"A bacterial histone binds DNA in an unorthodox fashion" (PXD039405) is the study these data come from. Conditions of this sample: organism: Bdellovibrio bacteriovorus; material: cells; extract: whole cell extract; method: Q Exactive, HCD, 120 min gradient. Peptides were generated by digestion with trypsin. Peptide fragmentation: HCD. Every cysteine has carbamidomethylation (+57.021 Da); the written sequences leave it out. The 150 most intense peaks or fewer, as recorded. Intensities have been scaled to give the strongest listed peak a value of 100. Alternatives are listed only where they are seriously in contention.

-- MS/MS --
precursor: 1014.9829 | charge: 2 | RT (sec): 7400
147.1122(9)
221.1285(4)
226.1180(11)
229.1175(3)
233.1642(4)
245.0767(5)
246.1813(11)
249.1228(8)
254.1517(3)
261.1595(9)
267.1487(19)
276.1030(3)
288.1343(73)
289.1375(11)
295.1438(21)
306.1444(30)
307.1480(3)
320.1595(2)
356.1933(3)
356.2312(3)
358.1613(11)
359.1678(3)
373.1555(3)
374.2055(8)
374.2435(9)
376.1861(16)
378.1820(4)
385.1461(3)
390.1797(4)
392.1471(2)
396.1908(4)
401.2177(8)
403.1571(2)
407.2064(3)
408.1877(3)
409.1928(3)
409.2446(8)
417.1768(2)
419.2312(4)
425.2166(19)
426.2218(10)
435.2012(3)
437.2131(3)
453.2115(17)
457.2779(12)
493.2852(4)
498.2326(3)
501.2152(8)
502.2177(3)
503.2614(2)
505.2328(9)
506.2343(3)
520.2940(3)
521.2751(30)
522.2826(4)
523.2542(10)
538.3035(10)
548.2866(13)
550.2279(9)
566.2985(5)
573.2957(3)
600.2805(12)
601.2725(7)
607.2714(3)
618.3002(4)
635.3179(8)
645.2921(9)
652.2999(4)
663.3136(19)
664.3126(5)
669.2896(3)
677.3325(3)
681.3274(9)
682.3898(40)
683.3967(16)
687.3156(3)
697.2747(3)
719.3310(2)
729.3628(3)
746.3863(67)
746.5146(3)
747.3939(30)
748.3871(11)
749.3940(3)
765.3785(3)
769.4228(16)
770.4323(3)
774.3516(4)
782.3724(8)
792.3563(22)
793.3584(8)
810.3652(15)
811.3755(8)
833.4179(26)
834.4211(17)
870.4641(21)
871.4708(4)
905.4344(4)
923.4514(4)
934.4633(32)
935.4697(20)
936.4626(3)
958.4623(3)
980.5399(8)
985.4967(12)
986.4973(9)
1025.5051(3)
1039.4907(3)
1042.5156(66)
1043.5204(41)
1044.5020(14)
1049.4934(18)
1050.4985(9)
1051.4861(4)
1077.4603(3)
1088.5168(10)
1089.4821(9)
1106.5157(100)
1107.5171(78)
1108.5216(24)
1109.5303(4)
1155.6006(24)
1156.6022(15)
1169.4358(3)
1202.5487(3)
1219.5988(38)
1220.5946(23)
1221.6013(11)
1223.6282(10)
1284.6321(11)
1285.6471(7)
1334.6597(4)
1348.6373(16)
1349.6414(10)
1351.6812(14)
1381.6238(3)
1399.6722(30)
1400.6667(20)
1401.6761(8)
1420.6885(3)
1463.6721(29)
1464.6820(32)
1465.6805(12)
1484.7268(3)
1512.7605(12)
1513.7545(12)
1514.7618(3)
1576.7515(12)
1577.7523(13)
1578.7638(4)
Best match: GTFFLDEIGDTSPQM[Oxidation]QVK
Match probability: 99%
Mass error: +0.1 ppm
Matched intensity: 85%
Cleavages seen: 14 of 17
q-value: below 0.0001
Measured neutral mass: 2027.951 Da
Order not fixed by the main ion series: G1-F3, P13-Q14
Fragment matches: [(147.11, "y(1)+"), (221.13, "int TF-CO"), (226.12, "int PQ"), (229.12, "int LD"), (233.16, "int FL-CO"), (245.08, "int DE"), (246.18, "y(2)+"), (249.12, "int TF"), (261.16, "int FL"), (267.15, "int FF-CO"), (276.10, "int QM[Oxidation]"), (288.13, "b(3)-H2O+"), (289.14, "b(3)-H2O+ M+1"), (295.14, "int FF"), (306.14, "b(3)+"), (307.15, "b(3)+ M+1"), (356.23, "y(3)-H2O+"), (358.16, "int LDE"), (359.17, "int LDE M+1"), (373.16, "int PQM[Oxidation]"), (374.24, "y(3)+"), (376.19, "int FLD"), (378.18, "int TFF-H2O"), (396.19, "int TFF"), (425.22, "a(4)+"), (426.22, "a(4)+ M+1"), (435.20, "b(4)-H2O+"), (453.21, "b(4)+"), (457.28, "y(4)-CH4SO+"), (501.22, "int PQM[Oxidation]Q"), (502.22, "int PQM[Oxidation]Q M+1"), (503.26, "y(4)-H2O+"), (505.23, "int FLDE"), (506.23, "int FLDE M+1"), (521.28, "y(4)+"), (522.28, "y(4)+ M+1"), (523.25, "int FFLD"), (538.30, "a(5)+"), (548.29, "b(5)-H2O+"), (566.30, "b(5)+"), (600.28, "int PQM[Oxidation]QV"), (663.31, "b(6)-H2O+"), (664.31, "b(6)-H2O+ M+1"), (681.33, "b(6)+"), (682.39, "y(6)-CH4SO+"), (683.40, "y(6)-CH4SO+ M+1"), (729.36, "y(6)-NH3+"), (746.39, "y(6)+"), (747.39, "y(6)+ M+1"), (769.42, "y(7)-CH4SO+"), (770.43, "y(7)-CH4SO+ M+1"), (782.37, "a(7)+"), (792.36, "b(7)-H2O+"), (793.36, "b(7)-H2O+ M+1"), (810.37, "b(7)+"), (811.38, "b(7)+ M+1"), (833.42, "y(7)+"), (834.42, "y(7)+ M+1"), (870.46, "y(8)-CH4SO+"), (871.47, "y(8)-CH4SO+ M+1"), (905.43, "b(8)-H2O+"), (923.45, "b(8)+"), (934.46, "y(8)+"), (935.47, "y(8)+ M+1"), (985.50, "y(9)-CH4SO+"), (986.50, "y(9)-CH4SO+ M+1"), (1042.52, "y(10)-CH4SO+"), (1043.52, "y(10)-CH4SO+ M+1"), (1049.49, "y(9)+"), (1050.50, "y(9)+ M+1"), (1089.48, "y(10)-NH3+"), (1106.52, "y(10)+"), (1107.52, "y(10)+ M+1"), (1108.52, "y(10)+ M+2"), (1109.53, "y(10)+ M+3"), (1155.60, "y(11)-CH4SO+"), (1156.60, "y(11)-CH4SO+ M+1"), (1219.60, "y(11)+"), (1220.59, "y(11)+ M+1"), (1221.60, "y(11)+ M+2"), (1348.64, "y(12)+"), (1349.64, "y(12)+ M+1"), (1399.67, "y(13)-CH4SO+"), (1400.67, "y(13)-CH4SO+ M+1"), (1401.68, "y(13)-CH4SO+ M+2"), (1463.67, "y(13)+"), (1464.68, "y(13)+ M+1"), (1465.68, "y(13)+ M+2"), (1512.76, "y(14)-CH4SO+"), (1513.75, "y(14)-CH4SO+ M+1"), (1514.76, "y(14)-CH4SO+ M+2"), (1576.75, "y(14)+"), (1577.75, "y(14)+ M+1"), (1578.76, "y(14)+ M+2")]